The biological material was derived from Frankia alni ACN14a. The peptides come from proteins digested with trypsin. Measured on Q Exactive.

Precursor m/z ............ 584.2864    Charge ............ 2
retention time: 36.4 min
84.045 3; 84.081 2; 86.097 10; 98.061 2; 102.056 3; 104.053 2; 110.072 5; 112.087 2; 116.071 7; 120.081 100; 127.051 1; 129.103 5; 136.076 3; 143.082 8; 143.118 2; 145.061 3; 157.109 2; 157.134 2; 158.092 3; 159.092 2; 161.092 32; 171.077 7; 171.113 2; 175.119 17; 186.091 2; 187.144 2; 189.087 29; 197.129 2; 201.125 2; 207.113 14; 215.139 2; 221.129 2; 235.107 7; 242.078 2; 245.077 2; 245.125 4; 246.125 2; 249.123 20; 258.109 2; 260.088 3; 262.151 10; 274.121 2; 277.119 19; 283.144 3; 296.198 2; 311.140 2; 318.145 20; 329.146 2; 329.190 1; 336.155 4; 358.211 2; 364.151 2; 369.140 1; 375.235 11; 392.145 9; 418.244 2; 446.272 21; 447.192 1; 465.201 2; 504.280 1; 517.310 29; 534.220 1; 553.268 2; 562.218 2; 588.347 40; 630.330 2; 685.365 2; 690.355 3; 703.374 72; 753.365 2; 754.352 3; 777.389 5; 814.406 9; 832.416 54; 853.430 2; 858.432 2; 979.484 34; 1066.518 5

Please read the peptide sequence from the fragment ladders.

The neutral mass of the precursor (m/z 584.2864, 2+) is 1166.558 Da.

y series read C-terminus first; origin at water plus a proton (19.018):
y1 175.119: +156.101 = R
y2 262.151: +87.032 = S
y3 375.235: +113.084 = L/I
y4 446.272: +71.037 = A
y5 517.310: +71.038 = A
y6 588.347: +71.037 = A
y7 703.374: +115.027 = D
y8 832.416: +129.042 = E
y9 979.484: +147.068 = F
y10 1066.518: +87.034 = S
Subtracting the last y ion from MH+: 101.05 = T

From a start of one proton (1.007), the b ions read from the N-terminal end:
b2 189.087: +188.080 = possibly G + M, or S + T (order not shown)
b3 336.155: +147.068 = F
b4 465.201: +129.046 = E

The spectrum is assigned to TSFEDAAALSR, calculated mass 1166.557 Da. Note that the steps do not separate L from I.

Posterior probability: 99%
Fragment assignments: 175.12: y(1), 262.15: y(2), 375.24: y(3), 446.27: y(4), 517.31: y(5), 588.35: y(6), 703.37: y(7), 832.42: y(8), 979.48: y(9), 1066.52: y(10), 189.09: b(2), 336.16: b(3), 465.20: b(4), 157.11: y(1)-H2O, 158.09: y(1)-NH3, 245.13: y(2)-NH3, 358.21: y(3)-NH3, 685.37: y(7)-H2O, 814.41: y(8)-H2O, 171.08: b(2)-H2O, 318.15: b(3)-H2O, 447.19: b(4)-H2O, 562.22: b(5)-H2O, 161.09: a(2), 143.08: int AA, 201.13: int LS, 207.11: int SF-CO, 235.11: int SF, 245.08: int ED, 249.12: int FE-CO, 258.11: int DAA, 277.12: int FE, 329.15: int DAAA, 364.15: int SFE, 392.15: int FED, 84.05: imm(E-H2O), 86.10: imm(L/I), 102.06: imm(E), 112.09: imm(R-NH3), 120.08: imm(F)